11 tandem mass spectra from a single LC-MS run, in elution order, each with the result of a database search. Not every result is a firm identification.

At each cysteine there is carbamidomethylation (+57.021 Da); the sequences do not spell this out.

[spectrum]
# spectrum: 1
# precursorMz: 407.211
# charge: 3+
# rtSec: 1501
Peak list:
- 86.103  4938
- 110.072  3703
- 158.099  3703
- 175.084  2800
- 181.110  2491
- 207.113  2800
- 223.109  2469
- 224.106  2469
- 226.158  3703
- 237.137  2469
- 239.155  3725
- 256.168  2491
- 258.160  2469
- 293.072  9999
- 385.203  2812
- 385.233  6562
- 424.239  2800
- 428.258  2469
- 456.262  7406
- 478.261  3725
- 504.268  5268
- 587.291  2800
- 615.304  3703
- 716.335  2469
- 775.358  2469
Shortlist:
- VREAMESIER: high
Monoisotopic mass: 1218.6027 Da | Matched intensity: 27% | Cleavages seen: 3 of 9 | Stretches of unproven order: V1-A4, S7-R10
Fragment matches:
- 504.268: y4
- 456.262: b4
- 587.291: b5
- 716.335: b6
- 615.304: y5-H2O
- 239.155: b2-NH3

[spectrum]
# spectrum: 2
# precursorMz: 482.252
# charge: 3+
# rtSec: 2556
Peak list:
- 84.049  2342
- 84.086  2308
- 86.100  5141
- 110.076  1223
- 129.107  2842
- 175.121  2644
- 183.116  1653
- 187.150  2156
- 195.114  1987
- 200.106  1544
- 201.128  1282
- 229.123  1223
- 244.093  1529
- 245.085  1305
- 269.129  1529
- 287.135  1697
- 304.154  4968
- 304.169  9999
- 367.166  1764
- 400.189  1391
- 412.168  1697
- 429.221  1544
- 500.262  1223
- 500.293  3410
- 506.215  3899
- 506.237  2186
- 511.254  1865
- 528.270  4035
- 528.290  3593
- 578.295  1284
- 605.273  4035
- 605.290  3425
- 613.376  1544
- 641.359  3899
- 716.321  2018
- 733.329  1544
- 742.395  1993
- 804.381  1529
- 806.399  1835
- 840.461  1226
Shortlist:
- KGDQVIAQVSDER: high
Monoisotopic mass: 1443.7318 Da | Matched intensity: 28% | Cleavages seen: 5 of 12 | Stretches of unproven order: K1-V5, A7-Q8, S10-E12
Fragment matches:
- 175.121: y1
- 506.215: y4
- 605.290: y5
- 804.381: y7
- 528.270: b5
- 641.359: b6
- 840.461: b8
- 287.135: y2-NH3
- 716.321: y6-NH3
- 500.262: y9-NH3²⁺
- 511.254: b5-NH3

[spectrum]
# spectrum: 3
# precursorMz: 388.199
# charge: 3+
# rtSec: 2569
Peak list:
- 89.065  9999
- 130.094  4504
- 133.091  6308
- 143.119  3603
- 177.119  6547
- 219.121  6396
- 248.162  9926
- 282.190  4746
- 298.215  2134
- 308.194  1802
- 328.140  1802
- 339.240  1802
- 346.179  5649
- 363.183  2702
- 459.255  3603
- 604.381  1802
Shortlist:
- M(+15.99)VVIEDPDTK: high
Monoisotopic mass: 1161.5587 Da | Matched intensity: 30% | Cleavages seen: 4 of 9 | Stretches of unproven order: M1-V3, E5-P7, T9-K10
Fragment matches:
- 248.162: y2
- 363.183: y3
- 346.179: b3
- 459.255: b4

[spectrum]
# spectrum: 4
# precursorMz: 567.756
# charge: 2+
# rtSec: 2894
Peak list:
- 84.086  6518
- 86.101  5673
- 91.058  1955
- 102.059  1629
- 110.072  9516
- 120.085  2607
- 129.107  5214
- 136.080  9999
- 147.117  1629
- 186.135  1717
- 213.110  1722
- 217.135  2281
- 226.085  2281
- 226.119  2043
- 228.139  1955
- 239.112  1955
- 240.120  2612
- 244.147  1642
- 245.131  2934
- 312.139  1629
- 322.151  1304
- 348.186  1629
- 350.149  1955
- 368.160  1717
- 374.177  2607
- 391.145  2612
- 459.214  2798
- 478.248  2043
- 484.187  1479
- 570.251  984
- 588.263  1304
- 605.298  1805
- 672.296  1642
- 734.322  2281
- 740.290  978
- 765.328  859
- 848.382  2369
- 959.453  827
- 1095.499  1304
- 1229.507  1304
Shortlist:
- (+42.01)-MLNEEQNSK: high
Monoisotopic mass: 1133.5023 Da | Matched intensity: 12% | Cleavages seen: 4 of 8 | Stretches of unproven order: M1-L2, E5-Q6, N7-K9
Fragment matches:
- 348.186: y3
- 605.298: y5
- 734.322: y6
- 848.382: y7
- 459.214: y4-NH3
- 588.263: y5-NH3

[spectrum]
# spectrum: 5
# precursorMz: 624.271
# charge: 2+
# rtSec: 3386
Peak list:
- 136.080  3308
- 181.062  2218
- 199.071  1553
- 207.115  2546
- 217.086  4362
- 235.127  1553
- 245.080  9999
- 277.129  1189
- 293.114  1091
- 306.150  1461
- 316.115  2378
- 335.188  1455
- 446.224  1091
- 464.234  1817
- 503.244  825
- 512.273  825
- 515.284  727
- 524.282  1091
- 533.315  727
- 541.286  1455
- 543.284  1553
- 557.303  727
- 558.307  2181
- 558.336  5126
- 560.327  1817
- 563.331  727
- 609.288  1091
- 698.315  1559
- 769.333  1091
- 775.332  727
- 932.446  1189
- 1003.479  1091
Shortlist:
- DEAYAAYESTK: high
Monoisotopic mass: 1246.5354 Da | Matched intensity: 33% | Cleavages seen: 4 of 10 | Stretches of unproven order: D1-E2, Y4-Y7, S9-K11
Fragment matches:
- 335.188: y3
- 464.234: y4
- 932.446: y8
- 1003.479: y9
- 245.080: b2
- 316.115: b3
- 446.224: y4-H2O
- 609.288: y5-H2O

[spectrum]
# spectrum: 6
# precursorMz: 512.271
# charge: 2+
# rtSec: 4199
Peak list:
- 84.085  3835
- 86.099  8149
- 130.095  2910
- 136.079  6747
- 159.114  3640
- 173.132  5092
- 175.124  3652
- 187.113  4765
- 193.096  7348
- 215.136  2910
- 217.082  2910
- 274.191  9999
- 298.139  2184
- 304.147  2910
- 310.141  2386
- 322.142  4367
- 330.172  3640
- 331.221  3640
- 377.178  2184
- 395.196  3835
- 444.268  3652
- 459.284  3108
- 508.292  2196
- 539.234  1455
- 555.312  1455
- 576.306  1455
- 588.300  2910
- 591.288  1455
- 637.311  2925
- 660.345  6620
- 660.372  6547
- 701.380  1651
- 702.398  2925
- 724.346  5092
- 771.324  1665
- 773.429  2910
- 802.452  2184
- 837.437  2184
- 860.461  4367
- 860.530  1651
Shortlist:
- VSISEIM(+15.99)TK: high
Monoisotopic mass: 1022.5318 Da | Matched intensity: 14% | Cleavages seen: 4 of 8 | Stretches of unproven order: V1-S2, E5-I6, M7-K9
Fragment matches:
- 395.196: y3
- 637.311: y5
- 724.346: y6
- 837.437: y7
- 377.178: y3-H2O
- 159.114: a2

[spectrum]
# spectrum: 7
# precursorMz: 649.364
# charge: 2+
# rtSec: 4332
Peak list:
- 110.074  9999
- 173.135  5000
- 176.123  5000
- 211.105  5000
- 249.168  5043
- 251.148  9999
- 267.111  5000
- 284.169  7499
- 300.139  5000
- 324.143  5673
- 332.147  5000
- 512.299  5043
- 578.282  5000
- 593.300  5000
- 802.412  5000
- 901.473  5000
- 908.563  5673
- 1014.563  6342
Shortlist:
- KCTLGEIVIHK: high
Monoisotopic mass: 1296.7224 Da | Matched intensity: 38% | Cleavages seen: 4 of 10 | Stretches of unproven order: K1-T3, L4-I7, H10-K11
Fragment matches:
- 284.169: y2
- 908.563: y8
- 802.412: b7
- 901.473: b8
- 1014.563: b9
- 110.074: immonium H

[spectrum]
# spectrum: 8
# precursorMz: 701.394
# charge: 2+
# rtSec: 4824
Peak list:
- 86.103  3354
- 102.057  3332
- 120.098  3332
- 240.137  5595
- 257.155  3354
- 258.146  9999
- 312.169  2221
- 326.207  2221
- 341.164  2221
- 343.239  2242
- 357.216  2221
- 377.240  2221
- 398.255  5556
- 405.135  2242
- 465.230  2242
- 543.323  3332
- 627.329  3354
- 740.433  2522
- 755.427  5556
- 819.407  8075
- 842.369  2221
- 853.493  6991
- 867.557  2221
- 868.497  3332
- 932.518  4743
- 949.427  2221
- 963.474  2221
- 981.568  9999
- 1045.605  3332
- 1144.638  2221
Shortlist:
- GSLVIIGARPSM(+15.99)GK: low
- GSLVILGARPSM(+15.99)GK: low
The I/L forms fit the peaks equally well.
Fragment matches, assuming the first:
- 819.407: y8
- 1144.638: y11
- 258.146: b3
- 357.216: b4
- 867.557: b9
- 240.137: b3-H2O
- 398.255: IGAR internal

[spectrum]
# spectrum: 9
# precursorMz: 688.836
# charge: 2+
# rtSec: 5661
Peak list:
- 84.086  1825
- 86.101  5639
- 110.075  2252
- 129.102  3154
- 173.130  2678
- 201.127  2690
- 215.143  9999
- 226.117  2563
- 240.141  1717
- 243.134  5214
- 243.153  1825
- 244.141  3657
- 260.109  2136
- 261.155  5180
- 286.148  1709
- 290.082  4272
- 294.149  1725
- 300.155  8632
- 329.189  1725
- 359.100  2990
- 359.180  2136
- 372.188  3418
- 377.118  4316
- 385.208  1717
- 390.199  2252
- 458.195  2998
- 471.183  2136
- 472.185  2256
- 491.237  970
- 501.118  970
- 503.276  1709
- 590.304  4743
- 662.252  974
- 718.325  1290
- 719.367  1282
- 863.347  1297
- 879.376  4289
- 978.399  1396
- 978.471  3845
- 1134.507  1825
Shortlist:
- IEGVVCESLENK: very high
Monoisotopic mass: 1375.6653 Da | Matched intensity: 51% | Cleavages seen: 9 of 11 | Stretches of unproven order: I1-E2, N11-K12
Fragment matches:
- 261.155: y2
- 390.199: y3
- 503.276: y4
- 590.304: y5
- 719.367: y6
- 879.376: y7
- 978.471: y8
- 243.134: b2
- 300.155: b3
- 129.102: y1-H2O
- 372.188: y3-H2O
- 215.143: a2
- 290.082: CE internal
- 385.208: EGVV internal

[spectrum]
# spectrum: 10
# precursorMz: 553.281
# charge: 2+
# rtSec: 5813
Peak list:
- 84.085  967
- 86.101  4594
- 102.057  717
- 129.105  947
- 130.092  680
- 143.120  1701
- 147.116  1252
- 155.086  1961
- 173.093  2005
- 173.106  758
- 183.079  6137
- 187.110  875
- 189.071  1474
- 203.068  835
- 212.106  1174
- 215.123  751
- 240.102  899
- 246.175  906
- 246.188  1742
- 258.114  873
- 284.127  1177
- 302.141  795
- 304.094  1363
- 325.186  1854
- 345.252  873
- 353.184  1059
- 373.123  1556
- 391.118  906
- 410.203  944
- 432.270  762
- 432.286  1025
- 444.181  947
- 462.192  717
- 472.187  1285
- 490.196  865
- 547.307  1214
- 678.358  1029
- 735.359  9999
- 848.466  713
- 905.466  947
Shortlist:
- EAGLGMDSVVK: very high
Monoisotopic mass: 1104.5485 Da | Matched intensity: 56% | Cleavages seen: 9 of 10 | Stretches of unproven order: E1-A2
Fragment matches:
- 147.116: y1
- 246.188: y2
- 345.252: y3
- 432.286: y4
- 547.307: y5
- 678.358: y6
- 735.359: y7
- 848.466: y8
- 905.466: y9
- 258.114: b3
- 183.079: b2-H2O
- 240.102: b3-H2O
- 353.184: b4-H2O
- 410.203: b5-H2O
- 102.057: a1
- 173.093: a2
- 187.110: SV internal
- 189.071: GM internal
- 203.068: DS internal

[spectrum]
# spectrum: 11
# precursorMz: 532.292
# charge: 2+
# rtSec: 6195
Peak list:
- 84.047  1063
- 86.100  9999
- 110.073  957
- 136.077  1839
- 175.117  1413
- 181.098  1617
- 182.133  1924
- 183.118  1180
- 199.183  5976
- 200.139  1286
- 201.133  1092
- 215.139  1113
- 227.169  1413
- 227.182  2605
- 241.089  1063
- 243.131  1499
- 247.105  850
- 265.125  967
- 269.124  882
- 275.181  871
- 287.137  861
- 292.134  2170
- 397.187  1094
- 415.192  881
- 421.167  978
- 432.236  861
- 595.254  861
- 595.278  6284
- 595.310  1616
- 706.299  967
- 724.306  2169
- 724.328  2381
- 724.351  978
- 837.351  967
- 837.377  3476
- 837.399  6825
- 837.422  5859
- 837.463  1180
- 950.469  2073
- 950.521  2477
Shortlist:
- ILLEYQER: high
Monoisotopic mass: 1062.5710 Da | Matched intensity: 31% | Cleavages seen: 4 of 7 | Stretches of unproven order: Y5-E7
Fragment matches:
- 175.117: y1
- 595.278: y4
- 724.328: y5
- 837.399: y6
- 287.137: y2-NH3
- 415.192: y3-NH3
- 199.183: a2
- 136.077: immonium Y

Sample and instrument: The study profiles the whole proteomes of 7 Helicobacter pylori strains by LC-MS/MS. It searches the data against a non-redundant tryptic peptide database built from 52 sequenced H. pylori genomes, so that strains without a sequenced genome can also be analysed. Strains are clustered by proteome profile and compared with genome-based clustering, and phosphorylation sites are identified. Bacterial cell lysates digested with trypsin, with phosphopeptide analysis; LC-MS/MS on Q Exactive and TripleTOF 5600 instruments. Sample conditions: organism: Helicobacter pylori. Cleavage enzyme: trypsin.